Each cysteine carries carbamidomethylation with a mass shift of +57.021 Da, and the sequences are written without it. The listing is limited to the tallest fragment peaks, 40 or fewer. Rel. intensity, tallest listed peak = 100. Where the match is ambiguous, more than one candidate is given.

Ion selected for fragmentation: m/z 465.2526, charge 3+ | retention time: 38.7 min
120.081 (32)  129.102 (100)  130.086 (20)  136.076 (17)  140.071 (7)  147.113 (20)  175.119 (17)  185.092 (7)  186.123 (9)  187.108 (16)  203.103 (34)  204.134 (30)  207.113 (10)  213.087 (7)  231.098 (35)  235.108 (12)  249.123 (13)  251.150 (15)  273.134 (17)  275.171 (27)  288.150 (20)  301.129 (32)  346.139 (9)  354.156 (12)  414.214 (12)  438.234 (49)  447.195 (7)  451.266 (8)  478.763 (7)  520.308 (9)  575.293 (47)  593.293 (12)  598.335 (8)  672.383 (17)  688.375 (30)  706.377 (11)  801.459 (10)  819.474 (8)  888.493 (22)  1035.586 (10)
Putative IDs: {"KTEFSIIHYAGK": "99%"}
Mods: none; Formula: C65H100N16O18; Calculated mass: 1392.7402 Da; Precursor error: -3.0 ppm; Backbone bonds with an ion: 8 of 11; Protein: Myosin-11 (MYH11, P35749); Species: Homo sapiens
What each peak is: 129.10 (y1-H2O); 438.23 (y4); 575.29 (y5); 231.10 (internal TE); 203.10 (internal TE-CO); 120.08 (imm F); 301.13 (internal HY); 204.13 (y2); 688.38 (y6); 275.17 (y3); 888.49 (y8); 147.11 (y1); 288.15 (y5^2+); 130.09 (y1-NH3); 136.08 (imm Y); 273.13 (internal HY-CO); 187.11 (y2-NH3); 251.15 (internal IH); 593.29 (b5); 235.11 (internal FS); 414.21 (internal IHY); 706.38 (b6); 207.11 (internal FS-CO); 801.46 (y7); 186.12 (y2-H2O); 451.27 (internal SIIH); 478.76 (b8^2+); 213.09 (internal TE-H2O)

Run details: The sample was obtained from Homo sapiens. Conditions of this sample: clinical group: histologically normal; time: fetal; material: gut; extract: basic reversed-phase peptide fractionation; method: basic reversed-phase fractionation, LTQ Orbitrap Elite; fraction: 12. Fragmentation = HCD.